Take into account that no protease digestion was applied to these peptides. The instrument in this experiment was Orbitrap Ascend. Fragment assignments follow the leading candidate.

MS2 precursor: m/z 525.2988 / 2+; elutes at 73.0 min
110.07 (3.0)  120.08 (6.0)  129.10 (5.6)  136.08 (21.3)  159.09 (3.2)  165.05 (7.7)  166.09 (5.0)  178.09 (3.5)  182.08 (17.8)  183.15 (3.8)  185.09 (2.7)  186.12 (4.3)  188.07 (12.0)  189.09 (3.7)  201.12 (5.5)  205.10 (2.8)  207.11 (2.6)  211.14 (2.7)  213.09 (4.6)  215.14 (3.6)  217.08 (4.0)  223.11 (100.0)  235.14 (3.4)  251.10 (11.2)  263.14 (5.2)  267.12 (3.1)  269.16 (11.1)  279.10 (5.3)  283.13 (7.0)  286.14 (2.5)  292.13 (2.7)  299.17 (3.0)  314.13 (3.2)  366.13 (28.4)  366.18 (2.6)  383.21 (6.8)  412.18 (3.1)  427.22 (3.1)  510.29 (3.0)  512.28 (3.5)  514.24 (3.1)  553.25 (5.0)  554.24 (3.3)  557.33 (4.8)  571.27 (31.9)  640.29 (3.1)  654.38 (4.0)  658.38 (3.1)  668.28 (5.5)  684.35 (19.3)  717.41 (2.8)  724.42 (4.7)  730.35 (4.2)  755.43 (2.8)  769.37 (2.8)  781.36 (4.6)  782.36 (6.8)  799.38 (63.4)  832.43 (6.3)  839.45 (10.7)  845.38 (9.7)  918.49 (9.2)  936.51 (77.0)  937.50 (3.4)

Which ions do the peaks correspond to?
136.08 imm Y, 182.08 y1+, 183.15 a2+, 211.14 b2+, 283.13 y2+, 314.13 int. PDT, 427.22 b4+, 510.29 y4+, 654.38 int. PDTLKV, 724.42 y6+, 839.45 y7+, 918.49 y8-H2O+, 936.51 y8+

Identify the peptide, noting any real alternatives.
LPDTLKVTY
Est. probability: 99%
Looks chimeric with: SYDLGMNHL, charge 2, m/z 525.24; its peaks: 251.10 b2+, 269.16 y2+, 366.13 b3+, 383.21 y3+, 514.24 y4+, 571.27 y5+, 684.35 y6+, 799.38 y7+